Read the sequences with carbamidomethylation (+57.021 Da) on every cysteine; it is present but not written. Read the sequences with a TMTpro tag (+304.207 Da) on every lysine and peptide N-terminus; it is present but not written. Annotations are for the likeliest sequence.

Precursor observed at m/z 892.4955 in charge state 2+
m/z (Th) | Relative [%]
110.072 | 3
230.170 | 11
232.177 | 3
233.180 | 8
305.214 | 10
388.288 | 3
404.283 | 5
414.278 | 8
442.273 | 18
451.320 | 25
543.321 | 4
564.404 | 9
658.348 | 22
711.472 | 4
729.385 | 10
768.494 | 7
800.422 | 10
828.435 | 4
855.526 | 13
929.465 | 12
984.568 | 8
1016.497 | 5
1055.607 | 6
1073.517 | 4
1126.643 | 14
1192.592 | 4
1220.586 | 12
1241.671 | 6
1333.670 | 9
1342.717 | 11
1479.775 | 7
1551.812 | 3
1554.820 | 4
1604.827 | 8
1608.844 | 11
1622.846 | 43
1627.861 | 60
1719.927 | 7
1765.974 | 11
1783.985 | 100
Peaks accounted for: Imm-H 110.07 | cleaved tag 305.21 | a1 414.28 | b1 442.27 | y1 451.32 | b2 543.32 | y2 564.40 | b3 658.35 | y3 711.47 | b4 729.39 | y4 768.49 | b5 800.42 | y5 855.53 | b6 929.47 | y6 984.57 | b7 1016.50 | y7 1055.61 | b8 1073.52 | y8 1126.64 | a9 1192.59 | b9 1220.59 | y9 1241.67 | b10 1333.67 | y10 1342.72 | p 1783.99
Sequences that fit:
* HTDAAESGFLK (firm, 99%)
Modified residues: only the fixed ones
Chemical formula: C67[13C]14H128N16[15N]4O24
Precursor error: +0.2 ppm
Bonds covered: 10 of 10
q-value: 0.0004
From protein: Endonuclease domain-containing 1 protein (ENDOD1, A0A9F2R5K4)
Organism: Python bivittatus

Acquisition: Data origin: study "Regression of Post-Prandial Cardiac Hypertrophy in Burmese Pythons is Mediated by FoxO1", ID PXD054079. Sample origin: Python bivittatus. Digestion was done with trypsin. Acquisition instrument: Q Exactive HF-X. Processing: isotope clusters collapsed and converted to charge 1; other peaks left as measured.